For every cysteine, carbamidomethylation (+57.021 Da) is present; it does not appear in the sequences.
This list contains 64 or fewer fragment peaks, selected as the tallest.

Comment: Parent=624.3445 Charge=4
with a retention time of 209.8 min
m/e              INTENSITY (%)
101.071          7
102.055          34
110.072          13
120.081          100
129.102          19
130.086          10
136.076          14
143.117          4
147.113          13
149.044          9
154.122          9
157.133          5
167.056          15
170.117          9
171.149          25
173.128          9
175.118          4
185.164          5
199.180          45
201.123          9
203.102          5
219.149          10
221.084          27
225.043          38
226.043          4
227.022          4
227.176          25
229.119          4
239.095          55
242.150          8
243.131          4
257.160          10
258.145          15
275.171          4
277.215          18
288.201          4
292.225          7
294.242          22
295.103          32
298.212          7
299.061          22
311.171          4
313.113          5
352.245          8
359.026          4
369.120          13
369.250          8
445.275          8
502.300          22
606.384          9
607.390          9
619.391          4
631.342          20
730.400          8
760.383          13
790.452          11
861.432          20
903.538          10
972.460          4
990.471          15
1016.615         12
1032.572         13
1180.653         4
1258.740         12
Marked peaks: y1 +K 147.113; y2 +Q 275.171; y4 +GL 445.275; y5 +G 502.300; y6 +E 631.342; y7 +E 760.383; y8 +T 861.432; y9 +E 990.471; b2 +IL 227.176; b3 +A 298.212; b4 +A 369.250; b10 1016.615; b12 +IE 1258.740; y1-H2O 129.102; y1-NH3 130.086; y2-H2O 257.160; y2-NH3 258.145; y9-H2O 972.460; a2 199.180; immonium Q 101.071; immonium E 102.055; immonium H 110.072; immonium F 120.081
Rank 1: ILAAILHLGNIEFVETEEGGLQK (confident)
Modifications: none
Monoisotopic mass: 2493.3479 Da
Error: +0.4 ppm
Protein: Unconventional myosin-Ig (MYO1G, B0I1T2)
Residues: 275-297
Species: Homo sapiens

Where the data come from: The sample was prepared from Homo sapiens. Sample details: material: peripheral blood mononuclear cells; treatment: inflammatory stimulation plus dexamethasone; extract: nuclear proteins; method: Q Exactive LC-MS/MS. Proteins were cut into peptides with trypsin. Fragmentation | HCD.